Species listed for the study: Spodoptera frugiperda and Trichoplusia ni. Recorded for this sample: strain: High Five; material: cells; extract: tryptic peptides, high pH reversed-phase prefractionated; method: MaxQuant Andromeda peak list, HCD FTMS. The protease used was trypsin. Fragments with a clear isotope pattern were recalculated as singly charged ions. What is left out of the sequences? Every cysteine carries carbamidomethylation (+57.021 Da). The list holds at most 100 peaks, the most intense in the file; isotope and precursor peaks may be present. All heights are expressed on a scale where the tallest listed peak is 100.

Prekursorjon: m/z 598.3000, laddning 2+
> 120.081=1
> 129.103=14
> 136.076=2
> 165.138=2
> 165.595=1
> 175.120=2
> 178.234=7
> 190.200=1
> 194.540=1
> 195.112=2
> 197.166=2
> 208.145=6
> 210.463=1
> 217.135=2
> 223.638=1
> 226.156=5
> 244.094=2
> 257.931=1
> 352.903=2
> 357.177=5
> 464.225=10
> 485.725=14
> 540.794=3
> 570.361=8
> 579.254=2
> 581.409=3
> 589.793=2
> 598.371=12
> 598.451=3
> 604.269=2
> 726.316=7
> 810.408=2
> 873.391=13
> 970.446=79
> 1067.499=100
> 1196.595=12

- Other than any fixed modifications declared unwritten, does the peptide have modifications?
  No, there is none to report.

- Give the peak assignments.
  120.081	imm. F
175.120	y1
195.112	internal PP
208.145	b2-H2O
226.156	b2
464.225	y4
485.725	y8(2+)
579.254	y5
589.793	prec-NH3(2+)
726.316	y6
873.391	y7
970.446	y8
1067.499	y9

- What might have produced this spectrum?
  KPPFFDGMTR
How sure: firm, 99%